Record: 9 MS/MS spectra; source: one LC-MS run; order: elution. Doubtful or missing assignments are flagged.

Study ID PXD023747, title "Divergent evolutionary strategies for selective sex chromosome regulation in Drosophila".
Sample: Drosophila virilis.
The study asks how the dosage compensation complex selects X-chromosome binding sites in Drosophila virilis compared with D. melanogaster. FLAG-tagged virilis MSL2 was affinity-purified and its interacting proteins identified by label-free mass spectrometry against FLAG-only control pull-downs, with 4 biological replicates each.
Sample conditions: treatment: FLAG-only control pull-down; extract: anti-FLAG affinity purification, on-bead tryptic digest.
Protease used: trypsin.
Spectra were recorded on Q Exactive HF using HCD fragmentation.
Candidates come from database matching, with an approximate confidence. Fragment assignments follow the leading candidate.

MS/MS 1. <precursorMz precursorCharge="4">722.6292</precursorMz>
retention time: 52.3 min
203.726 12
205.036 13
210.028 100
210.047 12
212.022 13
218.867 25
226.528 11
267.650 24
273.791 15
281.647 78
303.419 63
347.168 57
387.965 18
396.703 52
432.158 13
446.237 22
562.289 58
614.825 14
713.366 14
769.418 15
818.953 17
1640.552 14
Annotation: b5++ at 281.65, b5 at 562.29, b6++ at 347.17, b7++ at 396.70, b8++ at 446.24, y16++ at 818.95, y15++ at 769.42
Best match: RGNPHMVVETQVDVQSTSKAATSTITK isolated at M+2, 60%; alternatively something unlisted, 40%

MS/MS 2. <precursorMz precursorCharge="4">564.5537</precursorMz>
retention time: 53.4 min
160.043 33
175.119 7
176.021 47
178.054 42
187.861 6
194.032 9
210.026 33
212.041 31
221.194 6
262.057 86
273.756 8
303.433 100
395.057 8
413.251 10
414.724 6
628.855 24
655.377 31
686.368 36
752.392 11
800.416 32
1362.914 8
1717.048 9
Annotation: y11++ at 686.37, y13++ at 800.42, b6 at 655.38, y10++ at 628.86, b4 at 413.25, y1 at 175.12
Best match: KGQVIEPMDESELLKPERR isolated at M+1, 90%

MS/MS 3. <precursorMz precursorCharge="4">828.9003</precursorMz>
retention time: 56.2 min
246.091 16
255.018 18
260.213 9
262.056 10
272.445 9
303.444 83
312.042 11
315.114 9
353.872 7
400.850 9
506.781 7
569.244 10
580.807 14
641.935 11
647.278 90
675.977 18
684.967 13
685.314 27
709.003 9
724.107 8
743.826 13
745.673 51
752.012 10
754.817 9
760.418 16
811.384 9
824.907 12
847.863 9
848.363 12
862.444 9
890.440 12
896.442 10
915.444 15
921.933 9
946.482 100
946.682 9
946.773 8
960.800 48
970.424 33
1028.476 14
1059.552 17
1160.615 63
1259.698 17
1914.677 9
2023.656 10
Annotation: y8 at 946.48, b17+++ at 647.28, y10 at 1160.62, y25+++ at 960.80, b17++ at 970.42, y9 at 1059.55, y11 at 1259.70, b2 at 246.09, y6 at 760.42, y10++ at 580.81, b18+++ at 684.97, b5 at 569.24, b3-H2O at 315.11
Best match: NMSVHC[Carbamidomethyl]SPAFRDVEHGDIVTIGEC[Carbamidomethyl]RPLSK isolated at M+1, 90%

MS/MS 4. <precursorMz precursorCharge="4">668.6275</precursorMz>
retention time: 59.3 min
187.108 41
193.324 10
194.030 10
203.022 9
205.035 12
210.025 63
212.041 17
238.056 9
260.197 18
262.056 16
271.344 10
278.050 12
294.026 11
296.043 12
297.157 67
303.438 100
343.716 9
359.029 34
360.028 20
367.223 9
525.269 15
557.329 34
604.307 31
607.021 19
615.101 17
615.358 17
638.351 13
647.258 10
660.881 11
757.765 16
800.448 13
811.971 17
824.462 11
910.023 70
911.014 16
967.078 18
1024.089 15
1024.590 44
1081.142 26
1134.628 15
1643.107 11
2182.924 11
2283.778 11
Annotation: y16++ at 910.02, internal PAQ at 297.16, y18++ iso1 at 1024.59, a2 at 187.11, y5 at 557.33, y16+++ at 607.02, y2 at 260.20, y14++ at 811.97, internal PAQID at 525.27, y18++ at 1024.09, internal PAQIDL at 638.35, y7 at 800.45
Best match: DVPAQIDLPVTQRQPLVDKPAEIK isolated at M+1, 90%

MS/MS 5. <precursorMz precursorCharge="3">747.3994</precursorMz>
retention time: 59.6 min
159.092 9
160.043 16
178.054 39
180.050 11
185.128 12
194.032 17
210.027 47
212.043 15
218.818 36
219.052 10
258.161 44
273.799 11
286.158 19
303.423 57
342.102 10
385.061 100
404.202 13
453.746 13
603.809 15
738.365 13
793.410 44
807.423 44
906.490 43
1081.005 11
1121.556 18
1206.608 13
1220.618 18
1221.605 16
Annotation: y8 at 793.41, y9 at 906.49, b10 at 1121.56, b11 at 1220.62, y9++ at 453.75, b2 at 185.13
Best match: ALIEEHELGEVLLSEKSSGAK isolated at M+1, 90%

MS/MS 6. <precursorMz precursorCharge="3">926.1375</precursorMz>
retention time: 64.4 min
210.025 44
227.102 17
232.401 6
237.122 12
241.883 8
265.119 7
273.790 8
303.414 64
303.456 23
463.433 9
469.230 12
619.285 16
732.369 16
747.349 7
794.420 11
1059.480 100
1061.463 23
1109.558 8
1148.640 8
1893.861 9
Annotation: y9 at 1059.48, y6 at 732.37, y5 at 619.29, internal PEIE at 469.23, a2 at 237.12, b10 at 1148.64, b2 at 265.12
Best match: TYLLNKNVTTPEIEVPDDIPESMR isolated at M+2, 60%; alternatively something unlisted, 40%

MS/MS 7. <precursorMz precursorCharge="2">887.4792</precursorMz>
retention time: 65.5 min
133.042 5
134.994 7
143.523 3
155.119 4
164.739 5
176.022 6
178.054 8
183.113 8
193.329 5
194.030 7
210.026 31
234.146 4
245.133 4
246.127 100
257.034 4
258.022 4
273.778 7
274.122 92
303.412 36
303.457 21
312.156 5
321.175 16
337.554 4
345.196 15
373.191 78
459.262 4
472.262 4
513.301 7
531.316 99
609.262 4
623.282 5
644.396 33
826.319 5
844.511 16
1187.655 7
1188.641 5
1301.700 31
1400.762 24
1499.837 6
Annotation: a2 at 246.13, y5 at 531.32, b2 at 274.12, b3 at 373.19, y6 at 644.40, y12 at 1301.70, y13 at 1400.76, y3 at 321.18, y8 at 844.51, a3 at 345.20, y11 at 1187.66, y5-H2O at 513.30, y14 at 1499.84, a1 at 133.04, b4 at 472.26, y2 at 234.15
Best match: C[Carbamidomethyl]LVVNDDLTVLPLSSK isolated at M+1, 99%

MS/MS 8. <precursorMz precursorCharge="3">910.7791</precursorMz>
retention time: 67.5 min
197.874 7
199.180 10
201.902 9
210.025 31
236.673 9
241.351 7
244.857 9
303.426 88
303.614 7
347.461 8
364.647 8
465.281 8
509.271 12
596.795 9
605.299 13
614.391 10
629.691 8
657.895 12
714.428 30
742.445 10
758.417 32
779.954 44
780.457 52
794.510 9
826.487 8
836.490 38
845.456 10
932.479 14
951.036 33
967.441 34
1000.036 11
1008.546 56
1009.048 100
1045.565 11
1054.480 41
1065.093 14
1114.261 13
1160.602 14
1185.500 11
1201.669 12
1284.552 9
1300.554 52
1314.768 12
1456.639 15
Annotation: y12 at 1300.55, y10 at 1054.48, y9 at 967.44, y14 at 1456.64, b11 at 1160.60, y4 at 509.27, y11 at 1185.50, b6 at 614.39, b7 at 742.45
Best match: SVSKLVQTMEGLGVDMSGSENANFTK isolated at M+1, 90%

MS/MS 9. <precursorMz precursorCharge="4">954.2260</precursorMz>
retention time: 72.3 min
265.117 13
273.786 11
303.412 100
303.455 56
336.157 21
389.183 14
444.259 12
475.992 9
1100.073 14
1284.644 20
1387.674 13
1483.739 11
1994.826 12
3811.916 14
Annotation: b3 at 336.16, y11 at 1284.64, y20++ at 1100.07, internal KEM at 389.18, b2 at 265.12, y4 at 444.26, y13 at 1483.74
Best match: TYAYLTPDLWKEMPLGSTPYQAYSDFLSKPTAR isolated at M+3, 60%; alternatively something unlisted, 40%